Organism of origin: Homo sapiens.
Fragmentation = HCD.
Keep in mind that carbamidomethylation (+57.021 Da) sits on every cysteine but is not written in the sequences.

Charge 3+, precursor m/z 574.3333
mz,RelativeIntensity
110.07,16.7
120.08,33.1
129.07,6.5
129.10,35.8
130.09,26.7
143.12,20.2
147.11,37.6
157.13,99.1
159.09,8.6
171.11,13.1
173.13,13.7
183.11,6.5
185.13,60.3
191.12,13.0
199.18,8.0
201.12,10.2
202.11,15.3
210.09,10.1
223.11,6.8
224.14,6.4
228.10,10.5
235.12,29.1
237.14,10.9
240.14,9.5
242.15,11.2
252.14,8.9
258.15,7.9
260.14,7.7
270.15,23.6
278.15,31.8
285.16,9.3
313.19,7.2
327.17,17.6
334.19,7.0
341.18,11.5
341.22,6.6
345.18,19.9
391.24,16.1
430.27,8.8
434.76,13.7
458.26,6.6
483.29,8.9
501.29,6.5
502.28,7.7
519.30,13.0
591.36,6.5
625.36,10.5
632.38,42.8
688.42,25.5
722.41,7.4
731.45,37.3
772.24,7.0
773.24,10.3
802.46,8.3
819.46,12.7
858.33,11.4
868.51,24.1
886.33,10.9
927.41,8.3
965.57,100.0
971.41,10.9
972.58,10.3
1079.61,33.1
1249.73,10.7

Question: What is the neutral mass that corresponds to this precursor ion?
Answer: With 1.00728 as the proton mass, (m/z − 1.00728) × 3 = 1719.978 Da.

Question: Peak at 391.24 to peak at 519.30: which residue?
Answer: The observed gap, 128.06, agrees with the residue mass of glutamine (Q), 128.06.

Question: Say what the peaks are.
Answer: 965.57 is y8+, 157.13 is a2+, 185.13 is b2+, 632.38 is y5+, 147.11 is y1+, 731.45 is y6+, 129.10 is y1-H2O+, 1079.61 is y9+, 278.15 is y2+, 235.12 is PH internal, 130.09 is y1-NH3+, 688.42 is PHVLQI internal, 868.51 is y7+, 143.12 is LG-CO internal, 345.18 is SSLG internal, 110.07 is imm. H, 391.24 is y3+, 173.13 is SL-CO internal, 434.76 is y7++, 171.11 is LG internal, 519.30 is y4+, 341.18 is b4-H2O+, 242.15 is LQ internal, 237.14 is HV internal, 1249.73 is y11+, 625.36 is y11++, 201.12 is SL internal, 240.14 is SLG-H2O internal, 285.16 is GIN internal, 483.29 is y8++, 258.15 is SLG internal, 260.14 is y2-H2O+, 502.28 is y4-NH3+, 334.19 is PHV internal, 341.22 is VLQ internal, 183.11 is SL-H2O internal, 501.29 is y4-H2O+

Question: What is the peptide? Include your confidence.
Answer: IASSLGINPHVLQIMK (0.99)

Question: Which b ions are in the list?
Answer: b2.

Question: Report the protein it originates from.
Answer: Nuclear pore complex protein Nup98-Nup96 (NUP98, P52948), residues 980 to 995.

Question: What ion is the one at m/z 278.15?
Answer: m/z 278.15 is labelled y2+, which refers to the last 2 residues (MK), charge 1+.

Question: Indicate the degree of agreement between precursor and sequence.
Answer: The computed m/z is 574.3308; the error is therefore +4.4 ppm.